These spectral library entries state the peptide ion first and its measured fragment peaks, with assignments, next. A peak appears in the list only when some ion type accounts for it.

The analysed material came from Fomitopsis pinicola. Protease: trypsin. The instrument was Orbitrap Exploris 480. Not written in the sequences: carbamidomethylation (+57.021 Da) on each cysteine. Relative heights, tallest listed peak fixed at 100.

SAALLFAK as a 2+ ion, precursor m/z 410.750
120.081 100 Imm-F
129.102 24 y1-18
130.086 9 y1-17
131.081 77 a2
147.113 11 y1
157.134 6 int. AL-28
159.076 32 b2
185.129 15 int. AL
218.150 18 y2
230.115 12 b3
365.218 21 y3
478.303 19 y4
591.387 14 y5
662.426 18 y6
ID confidence: 99%

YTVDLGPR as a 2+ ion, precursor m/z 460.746
136.076 100 Imm-Y
158.092 10 y1-17
175.119 24 y1
237.124 41 a2
247.107 11 b2-18
255.144 7 y2-17
265.119 12 b2
329.193 9 y3
442.280 49 y4
557.307 30 y5
656.371 54 y6
757.422 30 y7
ID confidence: 99%